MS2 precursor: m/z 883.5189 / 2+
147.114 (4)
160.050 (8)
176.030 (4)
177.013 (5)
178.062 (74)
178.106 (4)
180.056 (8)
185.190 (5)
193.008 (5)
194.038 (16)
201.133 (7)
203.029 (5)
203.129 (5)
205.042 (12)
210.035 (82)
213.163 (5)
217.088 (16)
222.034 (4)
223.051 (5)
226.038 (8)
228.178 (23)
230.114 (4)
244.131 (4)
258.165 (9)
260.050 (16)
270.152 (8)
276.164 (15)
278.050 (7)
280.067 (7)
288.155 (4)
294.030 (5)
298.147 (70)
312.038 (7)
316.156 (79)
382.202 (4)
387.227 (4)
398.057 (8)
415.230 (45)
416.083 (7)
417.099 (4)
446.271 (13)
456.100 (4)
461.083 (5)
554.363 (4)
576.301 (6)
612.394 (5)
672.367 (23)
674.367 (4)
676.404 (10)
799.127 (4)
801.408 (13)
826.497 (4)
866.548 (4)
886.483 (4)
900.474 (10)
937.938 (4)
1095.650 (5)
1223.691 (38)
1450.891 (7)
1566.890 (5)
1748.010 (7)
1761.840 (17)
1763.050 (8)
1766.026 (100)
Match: DTVVKPLLVEPEGIEK, 0.99
PTMs: none
Chemical formula: C80H136N18O26
Share of listed intensity explained: 50%
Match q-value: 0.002
Precursor neutral mass: 1765.023 Da
Order not shown by the fragments: D1-T2, P6-L8, P11-E12, G13-I14
Fragment assignments: 147.114 [y1], 217.088 [b2], 276.164 [y2], 288.155 [a3], 298.147 [b3-H2O], 316.156 [b3], 387.227 [a4], 415.230 [b4], 446.271 [y4], 672.367 [y6], 676.404 [y12++], 801.408 [y7], 866.548 [b8], 900.474 [y8], 1223.691 [y11], 1450.891 [y13], 1766.026 [parent]

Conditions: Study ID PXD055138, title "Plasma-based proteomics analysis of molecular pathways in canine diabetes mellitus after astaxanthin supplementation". Taxon: Canis lupus familiaris. Conditions of this sample: material: blood plasma (pooled within group); health: diabetes mellitus; time: day 0; method: nano-LC C18, positive mode, Q-TOF compact, label-free. The enzyme used for digestion was trypsin.